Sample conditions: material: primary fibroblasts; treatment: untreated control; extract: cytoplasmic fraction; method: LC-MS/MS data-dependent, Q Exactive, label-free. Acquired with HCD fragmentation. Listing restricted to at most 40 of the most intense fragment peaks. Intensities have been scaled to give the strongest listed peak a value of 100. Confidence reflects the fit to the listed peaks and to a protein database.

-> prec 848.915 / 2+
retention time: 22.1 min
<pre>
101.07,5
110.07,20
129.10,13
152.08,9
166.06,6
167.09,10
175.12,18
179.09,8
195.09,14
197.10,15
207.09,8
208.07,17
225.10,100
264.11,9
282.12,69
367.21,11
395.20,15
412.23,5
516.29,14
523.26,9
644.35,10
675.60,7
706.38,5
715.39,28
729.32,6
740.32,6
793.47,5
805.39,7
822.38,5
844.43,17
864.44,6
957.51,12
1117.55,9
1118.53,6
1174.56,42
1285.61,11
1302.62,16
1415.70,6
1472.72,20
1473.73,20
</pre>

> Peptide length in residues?
Its length is 16 residues.

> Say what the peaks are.
225.10 [b2], 282.12 [b3], 1174.56 [y11], 715.39 [y7], 110.07 [immonium H], 1473.73 [y14 13C], 1472.72 [y14], 175.12 [y1], 844.43 [y8], 1302.62 [y12], 395.20 [b4], 197.10 [a2], 516.29 [y5], 195.09 [internal-HG], 957.51 [y9], 1285.61 [y12-NH3], 367.21 [a4], 167.09 [internal-HG-CO], 644.35 [y6], 1117.55 [y10], 523.26 [b5], 264.11 [b3-H2O], 207.09 [b2-H2O], 805.39 [y15^2], 740.32 [b7], 1415.70 [y13], 101.07 [immonium Q]

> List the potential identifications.
SHGLQGC(cam)LEAQGGQVR (0.99)

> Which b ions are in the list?
b2, b3, b4, b5 and b7.

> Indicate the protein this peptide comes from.
C-type mannose receptor 2 (MRC2, Q9UBG0), residues 48 to 63.

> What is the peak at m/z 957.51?
The ion at m/z 957.51 is y9, corresponding to the last 9 residues (LEAQGGQVR), charge 1+.